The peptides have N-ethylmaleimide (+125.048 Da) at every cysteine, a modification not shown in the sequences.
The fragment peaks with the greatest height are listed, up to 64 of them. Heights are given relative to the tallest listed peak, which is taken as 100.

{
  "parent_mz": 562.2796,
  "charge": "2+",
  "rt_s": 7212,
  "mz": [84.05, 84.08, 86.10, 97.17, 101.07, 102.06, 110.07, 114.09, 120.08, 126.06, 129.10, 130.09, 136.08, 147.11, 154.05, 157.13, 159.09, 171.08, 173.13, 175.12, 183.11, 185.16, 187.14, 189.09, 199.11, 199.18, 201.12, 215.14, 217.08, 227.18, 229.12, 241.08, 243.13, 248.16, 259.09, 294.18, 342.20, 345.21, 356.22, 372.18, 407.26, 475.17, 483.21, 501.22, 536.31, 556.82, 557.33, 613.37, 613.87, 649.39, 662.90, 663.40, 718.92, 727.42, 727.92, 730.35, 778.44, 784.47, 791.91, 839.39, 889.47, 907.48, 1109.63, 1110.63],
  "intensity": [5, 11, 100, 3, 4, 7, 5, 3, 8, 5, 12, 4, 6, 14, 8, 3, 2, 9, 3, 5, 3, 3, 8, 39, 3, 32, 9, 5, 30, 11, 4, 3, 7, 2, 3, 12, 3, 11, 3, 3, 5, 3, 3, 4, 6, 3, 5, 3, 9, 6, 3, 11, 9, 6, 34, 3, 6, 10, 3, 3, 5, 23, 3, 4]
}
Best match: SEEEIEIFK
Match probability: 99%
Modifications: none | Chemical formula: C50H78N10O19 | Precursor error: +0.2 ppm | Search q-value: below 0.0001 | From protein: ATP-dependent helicase brm (brm, P25439) | Position in protein: 1295-1303 | Species: Drosophila melanogaster | Neutral mass: 1122.545 Da | Order not fixed by the main ion series: S1-E2
Matched peaks: {"86.10": "immonium L/I", "189.09": "a2", "217.08": "b2", "907.48": "y7", "147.11": "y1", "129.10": "y1-H2O", "294.18": "y2", "84.08": "immonium K-NH3", "120.08": "immonium F", "102.06": "immonium E", "243.13": "internal EI", "649.39": "y5", "778.44": "y6", "536.31": "y4", "407.26": "y3", "84.05": "immonium E-H2O", "215.14": "internal EI-CO", "889.47": "y7-H2O", "501.22": "internal EEEI", "130.09": "y1-NH3", "372.18": "internal EEI", "241.08": "internal EE-H2O", "475.17": "b4", "259.09": "internal EE", "356.22": "internal IEI"}

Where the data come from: This one is from Drosophila melanogaster. Recorded for this sample: strain: S2R+; material: cells; genotype: control knockdown (lacZ dsRNA). Cleavage enzyme: trypsin. Tandem mass spectra were obtained on Q Exactive Plus by means of HCD fragmentation.